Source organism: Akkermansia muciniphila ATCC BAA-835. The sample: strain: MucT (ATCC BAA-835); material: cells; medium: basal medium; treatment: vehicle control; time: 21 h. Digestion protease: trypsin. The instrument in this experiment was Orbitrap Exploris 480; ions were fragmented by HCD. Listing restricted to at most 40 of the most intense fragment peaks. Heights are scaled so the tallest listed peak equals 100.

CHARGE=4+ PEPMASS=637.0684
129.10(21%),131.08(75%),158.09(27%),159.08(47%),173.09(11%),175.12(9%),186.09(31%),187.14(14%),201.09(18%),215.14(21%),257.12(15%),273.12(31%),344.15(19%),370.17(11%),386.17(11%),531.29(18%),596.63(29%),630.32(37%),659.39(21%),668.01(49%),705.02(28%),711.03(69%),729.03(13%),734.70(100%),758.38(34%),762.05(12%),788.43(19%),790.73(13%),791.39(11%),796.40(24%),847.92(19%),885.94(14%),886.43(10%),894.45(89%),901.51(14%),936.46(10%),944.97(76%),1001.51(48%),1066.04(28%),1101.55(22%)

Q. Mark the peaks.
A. {"y19+++": 734.70, "y15++": 894.45, "y16++": 944.97, "a2": 131.08, "y18+++": 711.03, "y17+++": 668.01, "y17++": 1001.51, "b2": 159.08, "y16+++": 630.32, "int AN": 186.09, "b3": 273.12, "y15+++": 596.63, "y18++": 1066.04, "y1-NH3": 158.09, "y21+++": 796.40, "y19++": 1101.55, "int IT": 215.14, "y5": 659.39, "b4": 344.15, "y6": 788.43, "y4": 531.29, "int AE": 201.09, "int ANA": 257.12, "y15-NH3++": 885.94, "int IT-CO": 187.14, "y7": 901.51, "int NAAE": 386.17, "int AE-CO": 173.09, "y16-NH3++": 936.46, "y1": 175.12}

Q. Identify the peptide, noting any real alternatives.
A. SANAAEITPSRSSNEELEKELNR
Conf.: high

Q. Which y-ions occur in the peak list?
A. y1, y4, y5, y6, y7, y15, y16, y17, y18, y19 and y21.

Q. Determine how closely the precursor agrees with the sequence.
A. The theoretical m/z is 637.0677, which gives an error of +1.1 ppm.

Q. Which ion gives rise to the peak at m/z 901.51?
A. m/z 901.51 is labelled y7, which refers to the last 7 residues (LEKELNR), charge 1+.

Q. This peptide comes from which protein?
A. Uncharacterized protein (Amuc_1100, B2UR41), residues 52 to 74.